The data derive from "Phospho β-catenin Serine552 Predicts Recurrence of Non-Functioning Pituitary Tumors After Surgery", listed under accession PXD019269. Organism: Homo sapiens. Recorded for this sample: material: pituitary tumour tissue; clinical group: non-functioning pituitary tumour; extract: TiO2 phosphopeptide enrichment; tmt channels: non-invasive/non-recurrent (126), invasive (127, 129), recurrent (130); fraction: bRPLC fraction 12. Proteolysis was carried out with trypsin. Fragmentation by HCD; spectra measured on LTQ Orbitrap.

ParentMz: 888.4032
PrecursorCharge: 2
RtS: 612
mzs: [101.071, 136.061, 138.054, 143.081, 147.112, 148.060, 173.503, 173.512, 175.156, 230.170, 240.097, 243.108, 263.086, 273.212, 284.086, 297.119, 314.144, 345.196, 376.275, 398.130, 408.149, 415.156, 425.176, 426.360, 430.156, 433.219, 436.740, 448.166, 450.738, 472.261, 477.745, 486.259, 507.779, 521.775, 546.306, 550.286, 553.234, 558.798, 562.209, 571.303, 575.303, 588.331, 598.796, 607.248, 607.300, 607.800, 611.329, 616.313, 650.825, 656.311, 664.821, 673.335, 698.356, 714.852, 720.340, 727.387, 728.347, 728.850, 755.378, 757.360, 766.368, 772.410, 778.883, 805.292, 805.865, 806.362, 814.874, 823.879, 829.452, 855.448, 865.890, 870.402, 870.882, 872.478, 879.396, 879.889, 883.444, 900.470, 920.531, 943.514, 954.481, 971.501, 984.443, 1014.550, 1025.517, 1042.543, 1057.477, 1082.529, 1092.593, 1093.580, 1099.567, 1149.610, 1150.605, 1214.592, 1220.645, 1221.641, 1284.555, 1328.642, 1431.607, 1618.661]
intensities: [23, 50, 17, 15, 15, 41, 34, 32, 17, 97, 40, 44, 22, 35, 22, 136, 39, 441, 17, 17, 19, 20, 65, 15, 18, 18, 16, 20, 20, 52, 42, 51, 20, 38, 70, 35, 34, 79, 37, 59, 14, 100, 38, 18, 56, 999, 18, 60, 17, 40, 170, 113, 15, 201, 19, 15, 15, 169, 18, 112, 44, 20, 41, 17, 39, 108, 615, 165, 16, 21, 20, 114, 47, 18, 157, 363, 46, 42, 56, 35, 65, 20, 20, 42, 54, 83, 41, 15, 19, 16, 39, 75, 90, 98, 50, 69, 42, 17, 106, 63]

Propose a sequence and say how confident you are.
[+229.1629]-DSRPSQAAGDNQGDE, probability 99%

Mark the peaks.
- Imm-Q, 101.071
- int AA, 143.081
- y1, 148.060
- whole tag, 230.170
- int NQ, 243.108
- y2, 263.086
- b1, 345.196
- int GDNQ, 415.156
- y4-H2O, 430.156
- y4, 448.166
- b7-NH3++, 477.745
- b7++, 486.259
- b8++, 521.775
- b9++, 550.286
- y5, 562.209
- b3-NH3, 571.303
- b3, 588.331
- b10-H2O++, 598.796
- b10++, 607.800
- b11-NH3++, 656.311
- b11++, 664.821
- b12-NH3++, 720.340
- b12++, 728.850
- b13++, 757.360
- b5, 772.410
- y8, 805.292
- b14-H2O++, 805.865
- b14-NH3++, 806.362
- b14++, 814.874
- a6, 872.478
- precursor-H2O++, 879.396
- precursor-NH3++, 879.889
- b6-NH3, 883.444
- b6, 900.470
- a7, 943.514
- b7-NH3, 954.481
- b7, 971.501
- a8, 1014.550
- b8-NH3, 1025.517
- b8, 1042.543
- b9, 1099.567
- b10, 1214.592
- b11, 1328.642
- y14, 1431.607